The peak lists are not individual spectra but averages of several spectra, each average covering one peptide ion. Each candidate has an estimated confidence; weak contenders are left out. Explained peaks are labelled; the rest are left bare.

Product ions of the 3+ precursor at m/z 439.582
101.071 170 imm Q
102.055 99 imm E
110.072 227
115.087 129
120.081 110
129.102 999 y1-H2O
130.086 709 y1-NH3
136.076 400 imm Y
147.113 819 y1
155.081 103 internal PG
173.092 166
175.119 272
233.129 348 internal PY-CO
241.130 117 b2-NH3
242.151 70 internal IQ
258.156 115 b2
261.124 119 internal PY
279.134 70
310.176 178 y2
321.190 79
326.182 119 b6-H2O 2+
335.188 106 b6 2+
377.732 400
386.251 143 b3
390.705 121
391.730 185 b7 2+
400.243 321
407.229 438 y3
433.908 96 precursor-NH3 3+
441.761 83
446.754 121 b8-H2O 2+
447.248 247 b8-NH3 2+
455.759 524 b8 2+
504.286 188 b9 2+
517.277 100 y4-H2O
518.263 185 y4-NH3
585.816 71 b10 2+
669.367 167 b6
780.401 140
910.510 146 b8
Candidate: TRKPGEIQPYK, probability 99%
Modified residues: none
Organism: Escherichia coli
Stretches of unproven order: T1-R2, P4-E6

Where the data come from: This one is from Escherichia coli. How were the ions fragmented? By HCD.